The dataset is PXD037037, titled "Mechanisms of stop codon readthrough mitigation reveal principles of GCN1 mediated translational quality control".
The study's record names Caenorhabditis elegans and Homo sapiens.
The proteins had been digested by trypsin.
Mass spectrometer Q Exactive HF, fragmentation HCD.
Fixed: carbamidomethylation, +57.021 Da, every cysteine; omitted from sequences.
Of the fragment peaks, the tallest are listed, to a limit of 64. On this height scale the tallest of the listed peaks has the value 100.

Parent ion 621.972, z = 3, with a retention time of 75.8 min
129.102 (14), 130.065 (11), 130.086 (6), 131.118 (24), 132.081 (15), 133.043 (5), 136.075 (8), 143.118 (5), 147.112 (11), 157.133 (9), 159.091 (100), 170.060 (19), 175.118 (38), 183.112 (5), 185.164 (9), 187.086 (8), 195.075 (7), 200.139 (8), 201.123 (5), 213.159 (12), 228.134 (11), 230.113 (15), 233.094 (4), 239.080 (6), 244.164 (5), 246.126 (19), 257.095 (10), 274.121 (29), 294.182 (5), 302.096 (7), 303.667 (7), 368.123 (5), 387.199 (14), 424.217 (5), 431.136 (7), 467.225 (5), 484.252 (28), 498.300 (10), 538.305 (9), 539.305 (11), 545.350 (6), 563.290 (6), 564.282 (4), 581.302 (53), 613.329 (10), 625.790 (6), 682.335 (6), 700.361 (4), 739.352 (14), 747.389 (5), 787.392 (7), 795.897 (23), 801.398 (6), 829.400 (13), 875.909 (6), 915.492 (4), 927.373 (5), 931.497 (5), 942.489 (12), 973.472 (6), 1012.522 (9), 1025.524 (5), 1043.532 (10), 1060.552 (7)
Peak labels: none
Proposed peptide: unassigned
Measured neutral mass: 1862.894 Da